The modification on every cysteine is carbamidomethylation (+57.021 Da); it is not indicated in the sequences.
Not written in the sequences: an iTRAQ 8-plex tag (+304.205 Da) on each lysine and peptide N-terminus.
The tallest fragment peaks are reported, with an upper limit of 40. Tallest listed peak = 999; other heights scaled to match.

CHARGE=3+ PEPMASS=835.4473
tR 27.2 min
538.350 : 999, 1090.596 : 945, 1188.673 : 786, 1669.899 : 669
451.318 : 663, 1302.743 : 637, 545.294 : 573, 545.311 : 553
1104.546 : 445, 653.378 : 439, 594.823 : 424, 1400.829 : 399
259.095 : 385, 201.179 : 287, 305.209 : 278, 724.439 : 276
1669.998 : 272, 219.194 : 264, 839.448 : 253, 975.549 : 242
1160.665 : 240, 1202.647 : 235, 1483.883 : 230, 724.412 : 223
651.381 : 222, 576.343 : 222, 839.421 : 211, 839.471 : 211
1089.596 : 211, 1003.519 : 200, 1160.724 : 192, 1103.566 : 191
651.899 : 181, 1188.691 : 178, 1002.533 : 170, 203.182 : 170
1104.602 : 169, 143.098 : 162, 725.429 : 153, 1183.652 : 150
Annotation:
* 451.318 = y1 +K
* 538.350 = y2 +S
* 653.378 = y3 +N[Deamidated]
* 724.412 = y4 +A
* 839.448 = y5 +D
* 1103.566 = y7 +TY
* 576.343 = b2 +RD
* 975.549 = b6
* 1089.596 = b7 +N
* 545.294 = b7++
* 1188.673 = b8 +V
* 651.381 = b9++ +L
* 1400.829 = b10 +V
* 1483.883 = b11-H2O
* 1160.665 = a8
* 1090.596 = b7 M+1
Match: RDGQTLNVLVTYDAN[Deamidated]SK at M+1 (0.80) or anything else (0.20)
Precursor neutral mass: 2503.320 Da (M+1 peak)

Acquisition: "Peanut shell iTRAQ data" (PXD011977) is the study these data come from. The material is from Arachis hypogaea. The sample: run type: fraction series; material: shell; extract: high-pH reversed-phase peptide fraction; itraq channels: mixed treatment conditions. Protease for the digest: trypsin. Acquired on TripleTOF 5600.